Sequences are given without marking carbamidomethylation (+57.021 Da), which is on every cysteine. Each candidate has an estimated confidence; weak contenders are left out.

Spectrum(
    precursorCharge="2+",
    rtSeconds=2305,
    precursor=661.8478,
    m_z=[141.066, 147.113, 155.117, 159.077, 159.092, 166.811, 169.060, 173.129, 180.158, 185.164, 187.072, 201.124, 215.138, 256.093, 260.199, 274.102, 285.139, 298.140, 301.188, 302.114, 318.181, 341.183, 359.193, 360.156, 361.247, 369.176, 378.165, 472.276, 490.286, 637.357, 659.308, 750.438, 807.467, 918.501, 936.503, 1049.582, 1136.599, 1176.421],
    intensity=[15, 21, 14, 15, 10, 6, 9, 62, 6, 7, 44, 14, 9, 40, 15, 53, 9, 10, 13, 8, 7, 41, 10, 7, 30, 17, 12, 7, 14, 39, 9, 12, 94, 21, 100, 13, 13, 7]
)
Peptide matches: {"ADSIEGIFETLK": "almost certain, 99%"}
PTMs: none
Elemental formula: C59H95N13O21
Mass error: +3.4 ppm
Cleavages seen: 10 of 11
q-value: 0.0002
Peak annotations:
147.113  y1 +K
260.199  y2 +L
361.247  y3 +T
490.286  y4 +E
637.357  y5 +F
750.438  y6 +I
807.467  y7 +G
936.503  y8 +E
1049.582  y9 +I
1136.599  y10 +S
187.072  b2 +AD
274.102  b3 +S
472.276  y4-H2O
918.501  y8-H2O
169.060  b2-H2O
256.093  b3-H2O
369.176  b4-H2O
159.077  a2
173.129  int. SI-CO
201.124  int. SI
215.138  int. TL
318.181  int. GIF
360.156  int. FET-H2O
378.165  int. FET

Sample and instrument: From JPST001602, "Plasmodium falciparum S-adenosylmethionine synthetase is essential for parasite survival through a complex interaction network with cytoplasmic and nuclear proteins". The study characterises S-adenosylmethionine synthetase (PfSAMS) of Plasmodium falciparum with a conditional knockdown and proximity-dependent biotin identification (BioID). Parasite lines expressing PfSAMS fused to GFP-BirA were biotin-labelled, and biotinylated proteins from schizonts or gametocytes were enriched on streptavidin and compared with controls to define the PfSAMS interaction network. Sample conditions: organism: Plasmodium falciparum; strain: NF54; extract: streptavidin pull-down of biotinylated proteins; method: nanoLC-MS/MS Orbitrap Exploris 480 DDA positive mode. Peptides were produced with trypsin as the protease. The fragments were produced by HCD.